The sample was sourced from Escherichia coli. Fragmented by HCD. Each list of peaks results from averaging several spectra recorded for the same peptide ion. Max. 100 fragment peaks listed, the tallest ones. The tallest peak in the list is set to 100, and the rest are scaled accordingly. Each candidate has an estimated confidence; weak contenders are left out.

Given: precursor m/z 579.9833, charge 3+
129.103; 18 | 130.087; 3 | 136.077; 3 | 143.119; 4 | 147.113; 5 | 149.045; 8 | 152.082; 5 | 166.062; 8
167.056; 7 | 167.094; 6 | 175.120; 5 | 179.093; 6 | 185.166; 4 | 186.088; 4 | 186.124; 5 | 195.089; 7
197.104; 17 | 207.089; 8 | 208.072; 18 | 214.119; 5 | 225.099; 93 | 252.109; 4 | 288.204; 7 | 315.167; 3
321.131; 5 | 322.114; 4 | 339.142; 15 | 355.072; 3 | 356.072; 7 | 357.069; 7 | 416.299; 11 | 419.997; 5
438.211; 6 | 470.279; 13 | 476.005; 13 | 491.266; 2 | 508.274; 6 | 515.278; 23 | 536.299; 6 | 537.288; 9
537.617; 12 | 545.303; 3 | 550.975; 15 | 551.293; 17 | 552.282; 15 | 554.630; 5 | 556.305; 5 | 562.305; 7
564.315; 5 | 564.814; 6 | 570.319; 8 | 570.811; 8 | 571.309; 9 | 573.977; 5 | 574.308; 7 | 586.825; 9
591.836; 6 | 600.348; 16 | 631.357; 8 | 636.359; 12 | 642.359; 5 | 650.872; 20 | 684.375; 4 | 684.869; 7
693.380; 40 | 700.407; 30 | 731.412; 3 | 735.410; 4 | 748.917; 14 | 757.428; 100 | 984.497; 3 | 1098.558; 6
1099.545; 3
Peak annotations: {"y(1)-H2O+": 129.103, "y(1)-NH3+": 130.087, "y(1)+": 147.113, "int(NV-CO)": 186.124, "a(2)+": 197.104, "b(2)-H2O+": 207.089, "int(NV)": 214.119, "b(2)+": 225.099, "int(HN)": 252.109, "int(NVT)": 315.167, "b(3)-H2O+": 321.131, "b(3)-NH3+": 322.114, "b(3)+": 339.142, "y(3)+": 416.299, "b(4)+": 438.211, "y(14)+++": 550.975, "precursor-H2O+++": 573.977, "precursor-NH3+++": 574.308, "y(10)-NH3++": 591.836, "y(10)++": 600.348, "y(11)-NH3++": 642.359, "y(11)++": 650.872, "y(12)++": 700.407, "y(13)-NH3++": 748.917, "y(13)++": 757.428}
Peptide call: SHNVTPNTSRVELRK, 90%
Modified residues: none | Explained intensity: 52% | Protein: Low-affinity putrescine importer PlaP (plaP, P0AA47) | Protein positions: 2-16